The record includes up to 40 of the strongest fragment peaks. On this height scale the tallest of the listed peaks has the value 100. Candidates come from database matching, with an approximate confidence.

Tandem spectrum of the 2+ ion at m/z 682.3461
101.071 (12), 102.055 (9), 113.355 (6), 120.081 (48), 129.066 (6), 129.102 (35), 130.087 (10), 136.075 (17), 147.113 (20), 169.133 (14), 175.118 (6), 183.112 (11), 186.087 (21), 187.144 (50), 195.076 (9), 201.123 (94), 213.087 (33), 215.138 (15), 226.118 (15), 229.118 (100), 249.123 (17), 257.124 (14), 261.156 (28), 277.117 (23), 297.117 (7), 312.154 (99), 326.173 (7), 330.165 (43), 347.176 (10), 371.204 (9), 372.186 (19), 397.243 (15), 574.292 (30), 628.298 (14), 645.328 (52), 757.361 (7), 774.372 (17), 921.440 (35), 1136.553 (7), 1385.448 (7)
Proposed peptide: VETIFEAGQQNK [very high, 99%]
Modifications: none; Elemental formula: C59H94N16O21; Calculated mass: 1362.6779 Da; Cleavages seen: 8 of 11; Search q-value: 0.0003
Interpreted peaks: 229.118: b2, 312.154: b3-H2O, 201.123: a2, 645.328: y6, 187.144: internal TI-CO, 120.081: imm(F), 330.165: b3, 129.102: y1-H2O, 921.440: y8, 574.292: y5, 261.156: y2, 277.117: internal FE, 186.087: internal GQ, 147.113: y1, 372.186: y3-NH3, 774.372: y7, 249.123: internal FE-CO, 215.138: internal TI, 257.124: internal QQ, 628.298: y6-NH3, 101.071: imm(Q), 130.087: y1-NH3, 102.055: imm(E), 371.204: y3-H2O, 129.066: internal AG

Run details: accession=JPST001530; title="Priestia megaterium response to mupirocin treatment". organism=Priestia megaterium NBRC 15308 = ATCC 14581. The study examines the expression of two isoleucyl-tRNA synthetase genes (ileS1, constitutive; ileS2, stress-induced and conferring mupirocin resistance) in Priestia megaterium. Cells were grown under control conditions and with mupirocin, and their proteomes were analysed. Proteins were subjected to digestion with trypsin. Measurements were performed with Q Exactive as the instrument.